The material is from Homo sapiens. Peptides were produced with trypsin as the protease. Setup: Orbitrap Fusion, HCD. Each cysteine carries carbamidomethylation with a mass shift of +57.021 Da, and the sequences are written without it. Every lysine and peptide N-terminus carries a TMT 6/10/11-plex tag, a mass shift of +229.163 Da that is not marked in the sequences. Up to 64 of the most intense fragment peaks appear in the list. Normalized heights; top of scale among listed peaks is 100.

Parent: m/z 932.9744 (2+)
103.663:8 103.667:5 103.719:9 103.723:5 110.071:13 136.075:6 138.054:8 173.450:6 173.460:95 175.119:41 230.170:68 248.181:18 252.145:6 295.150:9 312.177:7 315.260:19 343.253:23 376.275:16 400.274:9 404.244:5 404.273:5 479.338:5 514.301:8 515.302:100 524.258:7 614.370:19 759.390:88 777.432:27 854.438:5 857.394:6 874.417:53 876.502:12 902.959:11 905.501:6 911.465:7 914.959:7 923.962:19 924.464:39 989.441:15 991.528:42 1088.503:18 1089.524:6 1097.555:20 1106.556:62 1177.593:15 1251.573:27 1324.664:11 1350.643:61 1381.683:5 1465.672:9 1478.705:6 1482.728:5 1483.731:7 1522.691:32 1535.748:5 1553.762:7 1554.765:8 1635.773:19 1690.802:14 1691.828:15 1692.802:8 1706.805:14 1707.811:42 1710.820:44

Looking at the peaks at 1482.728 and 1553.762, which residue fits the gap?
The match is alanine (A): gap 71.034, residue mass 71.037.

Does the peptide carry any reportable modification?
Yes (deamidation on N7).

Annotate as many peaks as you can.
175.119 y(1), 312.177 y(2), 759.390 y(7), 874.417 y(8), 989.441 y(9), 1088.503 y(10), 1251.573 y(11), 1350.643 y(12), 1465.672 y(13), 1522.691 y(14), 343.253 b(1), 400.274 b(2), 515.302 b(3), 614.370 b(4), 777.432 b(5), 876.502 b(6), 991.528 b(7), 1106.556 b(8), 1177.593 b(9), 1324.664 b(10), 1381.683 b(11), 1482.728 b(12), 1553.762 b(13), 295.150 y(2)-NH3, 524.258 y(5)-NH3, 857.394 y(8)-NH3, 1089.524 b(8)-NH3, 1535.748 b(13)-H2O, 315.260 a(1), 923.962 p-H2O^2, 924.464 p-NH3^2, 110.071 immonium H, 136.075 immonium Y, 230.170 whole tag, 1483.731 b(12)+i, 1554.765 b(13)+i

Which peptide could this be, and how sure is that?
LGDVYVN[+0.9840]DAFGTAHR
Confidence in the match: 99%
Other possibilities: -

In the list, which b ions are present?
b1, b2, b3, b4, b5, b6, b7, b8, b9, b10, b11, b12 and b13.

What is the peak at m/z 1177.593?
The signal at m/z 1177.593 is annotated b(9): the first 9 residues (LGDVYVNDA), charge 1+.